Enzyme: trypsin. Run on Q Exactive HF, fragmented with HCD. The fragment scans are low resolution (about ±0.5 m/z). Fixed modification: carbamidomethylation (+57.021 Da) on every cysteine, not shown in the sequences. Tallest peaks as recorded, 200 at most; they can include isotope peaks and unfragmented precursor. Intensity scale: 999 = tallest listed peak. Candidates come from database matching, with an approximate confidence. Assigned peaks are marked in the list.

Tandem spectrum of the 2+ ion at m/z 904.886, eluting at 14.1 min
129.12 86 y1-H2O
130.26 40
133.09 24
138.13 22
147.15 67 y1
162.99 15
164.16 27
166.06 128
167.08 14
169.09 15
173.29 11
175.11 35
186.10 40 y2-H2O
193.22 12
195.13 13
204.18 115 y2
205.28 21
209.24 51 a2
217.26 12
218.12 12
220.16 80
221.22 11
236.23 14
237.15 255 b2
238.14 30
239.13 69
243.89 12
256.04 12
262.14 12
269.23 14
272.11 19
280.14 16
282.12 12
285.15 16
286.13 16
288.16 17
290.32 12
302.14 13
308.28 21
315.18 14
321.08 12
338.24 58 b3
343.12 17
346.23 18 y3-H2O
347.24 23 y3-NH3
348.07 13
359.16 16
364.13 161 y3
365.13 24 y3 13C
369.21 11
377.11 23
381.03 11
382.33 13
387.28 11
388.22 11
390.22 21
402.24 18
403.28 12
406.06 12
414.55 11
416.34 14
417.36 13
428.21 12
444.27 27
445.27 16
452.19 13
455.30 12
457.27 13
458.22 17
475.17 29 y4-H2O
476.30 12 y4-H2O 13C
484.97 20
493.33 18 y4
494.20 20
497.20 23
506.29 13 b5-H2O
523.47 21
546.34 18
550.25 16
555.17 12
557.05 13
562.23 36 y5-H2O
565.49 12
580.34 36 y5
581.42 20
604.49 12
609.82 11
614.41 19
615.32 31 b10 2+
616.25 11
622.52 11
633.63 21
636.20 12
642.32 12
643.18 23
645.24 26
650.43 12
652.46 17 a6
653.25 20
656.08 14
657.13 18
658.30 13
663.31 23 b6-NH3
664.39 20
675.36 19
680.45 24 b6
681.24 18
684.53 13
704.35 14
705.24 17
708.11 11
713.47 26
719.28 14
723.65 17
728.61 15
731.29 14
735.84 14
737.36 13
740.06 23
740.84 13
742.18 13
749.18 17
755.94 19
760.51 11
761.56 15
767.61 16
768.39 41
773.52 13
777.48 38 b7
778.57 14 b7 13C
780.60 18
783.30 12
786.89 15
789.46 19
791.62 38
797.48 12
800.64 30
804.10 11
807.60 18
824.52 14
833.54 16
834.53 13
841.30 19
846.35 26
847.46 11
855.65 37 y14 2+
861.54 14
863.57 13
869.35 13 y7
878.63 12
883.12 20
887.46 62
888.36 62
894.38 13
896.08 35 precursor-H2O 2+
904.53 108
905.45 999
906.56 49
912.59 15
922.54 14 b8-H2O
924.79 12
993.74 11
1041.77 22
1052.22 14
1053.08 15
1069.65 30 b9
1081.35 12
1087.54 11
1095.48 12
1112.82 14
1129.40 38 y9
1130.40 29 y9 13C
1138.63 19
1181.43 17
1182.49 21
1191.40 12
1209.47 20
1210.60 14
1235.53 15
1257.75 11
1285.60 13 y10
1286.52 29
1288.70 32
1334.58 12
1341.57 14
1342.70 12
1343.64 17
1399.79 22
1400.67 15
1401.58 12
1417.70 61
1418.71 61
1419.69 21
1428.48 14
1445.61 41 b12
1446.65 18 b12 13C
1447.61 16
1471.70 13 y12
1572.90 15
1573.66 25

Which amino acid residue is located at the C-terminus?
The residue is lysine (K).

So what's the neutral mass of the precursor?
(m/z − 1.00728) × 2 = 1807.757 Da.

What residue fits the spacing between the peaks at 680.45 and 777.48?
The gap is 97.03, which matches proline (P), residue mass 97.05.

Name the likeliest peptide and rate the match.
VHTGERPYECSECGK
P(correct): 99%

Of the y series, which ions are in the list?
y1, y2, y3, y4, y5, y7, y9, y10, y12 and y14.

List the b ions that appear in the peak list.
b2, b3, b6, b7, b9, b10 and b12.

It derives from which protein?
Zinc finger protein 134 (ZNF134, P52741), residues 393 to 407 (not unique: other genes encoding it, 11).

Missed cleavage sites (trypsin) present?
None.